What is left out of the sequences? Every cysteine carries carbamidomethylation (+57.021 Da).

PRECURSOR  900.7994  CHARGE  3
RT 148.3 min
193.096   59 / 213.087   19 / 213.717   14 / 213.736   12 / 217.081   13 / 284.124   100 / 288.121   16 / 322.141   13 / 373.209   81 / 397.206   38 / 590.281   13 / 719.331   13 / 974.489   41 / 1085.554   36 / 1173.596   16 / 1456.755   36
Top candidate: DPALPDTLYVTELVAQGVVNTMPEK - very likely
Mods: none
Chemical formula: C120H194N28O40S
Precursor mass error: +1.3 ppm
Cleavages seen: 8 of 24
Measured neutral mass: 2699.376 Da
Order not shown by the fragments: D1-P2, P5-V10, T11-V14, A15-Q16, G17-V19, N20-M22, P23-K25
Labelled peaks: b2 213.09 | int DT 217.08 | b3 284.12 | y3 373.21 | b4 397.21 | int PDTLY 590.28 | y6 719.33 | y9 974.49 | b10 1085.55 | y11 1173.60

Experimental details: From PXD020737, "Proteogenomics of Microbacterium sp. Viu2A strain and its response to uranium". The sample derives from Microbacterium sp. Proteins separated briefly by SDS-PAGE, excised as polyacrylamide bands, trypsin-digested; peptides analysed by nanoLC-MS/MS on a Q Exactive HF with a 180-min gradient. Sample details: strain: Viu2A. The digestion used trypsin. The mass spectrometer was Q Exactive HF.